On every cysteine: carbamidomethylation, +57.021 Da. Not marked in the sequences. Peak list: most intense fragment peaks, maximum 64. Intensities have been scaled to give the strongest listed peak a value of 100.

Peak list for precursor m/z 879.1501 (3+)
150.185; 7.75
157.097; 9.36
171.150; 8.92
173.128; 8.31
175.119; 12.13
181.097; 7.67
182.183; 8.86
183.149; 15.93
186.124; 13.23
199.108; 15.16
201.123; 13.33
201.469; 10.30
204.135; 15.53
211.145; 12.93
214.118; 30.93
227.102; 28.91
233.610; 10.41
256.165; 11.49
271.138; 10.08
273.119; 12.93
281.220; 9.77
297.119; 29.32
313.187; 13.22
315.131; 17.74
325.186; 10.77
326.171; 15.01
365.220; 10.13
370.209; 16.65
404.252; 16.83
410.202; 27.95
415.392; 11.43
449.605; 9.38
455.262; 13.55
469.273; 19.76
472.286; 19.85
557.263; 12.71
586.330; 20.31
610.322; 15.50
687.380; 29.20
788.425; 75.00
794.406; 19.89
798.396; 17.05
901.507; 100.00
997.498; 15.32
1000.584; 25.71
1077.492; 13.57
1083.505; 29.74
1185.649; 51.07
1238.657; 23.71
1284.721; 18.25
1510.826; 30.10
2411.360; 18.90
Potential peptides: {"GVVNVVTALGNTPEVGQVLTTNPTVR": "99%"}
Modifications: none
Intensity explained: 61%
Cleavages seen: 14 of 25
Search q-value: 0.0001
Measured neutral mass: 2634.428 Da
Explained peaks: 175.119 y1 | 472.286 y4 | 586.330 y5 | 687.380 y6 | 788.425 y7 | 901.507 y8 | 1000.584 y9 | 1185.649 y11 | 1284.721 y12 | 1510.826 y14 | 157.097 b2 | 256.165 b3 | 370.209 b4 | 469.273 b5 | 455.262 y4-NH3 | 173.128 int. VT-CO | 181.097 int. TP-H2O | 186.124 int. VN-CO | 199.108 int. TP | 201.123 int. VT | 214.118 int. VN | 227.102 int. PE | 273.119 int. GNT | 313.187 int. VVN | 326.171 int. PEV | 610.322 int. PEVGQV

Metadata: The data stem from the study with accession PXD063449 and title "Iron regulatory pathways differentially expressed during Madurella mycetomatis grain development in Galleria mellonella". Sample species: Madurella mycetomatis. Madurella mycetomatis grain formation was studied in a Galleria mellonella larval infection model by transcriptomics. Conditions of this sample: strain: MM55; material: mycelia; treatment: iron limitation; time: 7 days; medium: iron-deplete yeast nitrogen base with glucose and glutamine, pH 6.5; extract: SDS lysate, FASP tryptic digest. Proteins were digested with trypsin. The fragmentation method was HCD, and the measurements were made on Q Exactive.